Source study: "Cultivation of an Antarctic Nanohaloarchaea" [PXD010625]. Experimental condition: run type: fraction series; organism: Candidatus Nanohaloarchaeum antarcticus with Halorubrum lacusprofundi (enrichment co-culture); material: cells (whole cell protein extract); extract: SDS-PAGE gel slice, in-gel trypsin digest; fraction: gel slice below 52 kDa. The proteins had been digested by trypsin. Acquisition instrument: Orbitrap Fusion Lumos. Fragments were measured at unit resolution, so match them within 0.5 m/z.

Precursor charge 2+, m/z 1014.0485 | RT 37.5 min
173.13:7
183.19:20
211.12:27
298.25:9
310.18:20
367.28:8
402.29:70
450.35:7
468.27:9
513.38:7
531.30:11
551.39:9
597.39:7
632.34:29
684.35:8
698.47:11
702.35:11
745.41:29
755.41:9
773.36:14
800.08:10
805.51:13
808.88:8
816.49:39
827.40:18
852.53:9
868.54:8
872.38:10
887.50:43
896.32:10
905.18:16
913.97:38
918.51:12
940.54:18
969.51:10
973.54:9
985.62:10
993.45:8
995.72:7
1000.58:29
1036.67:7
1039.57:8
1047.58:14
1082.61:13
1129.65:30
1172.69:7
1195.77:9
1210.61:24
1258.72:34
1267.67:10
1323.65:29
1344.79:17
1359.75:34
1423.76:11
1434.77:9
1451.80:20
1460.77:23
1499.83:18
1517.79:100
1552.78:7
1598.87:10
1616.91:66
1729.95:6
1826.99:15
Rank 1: TVPIVGTTEELAAITEPGTK (prob. 0.99)
Chemical formula: C89H151N21O32
Precursor error: -0.5 ppm
Cleavages seen: 15 of 19
Order not shown by the fragments: T1-V2, P17-K20
Labelled peaks: 402.29 = y4, 531.30 = y5, 632.34 = y6, 745.41 = y7, 816.49 = y8, 887.50 = y9, 1000.58 = y10, 1129.65 = y11, 1258.72 = y12, 1359.75 = y13, 1460.77 = y14, 1517.79 = y15, 1616.91 = y16, 808.88 = y16++, 1729.95 = y17, 1826.99 = y18, 913.97 = y18++, 298.25 = b3, 513.38 = y5-H2O, 1499.83 = y15-H2O, 1598.87 = y16-H2O, 800.08 = y16-H2O++, 905.18 = y18-H2O++, 183.19 = b2-H2O, 173.13 = a2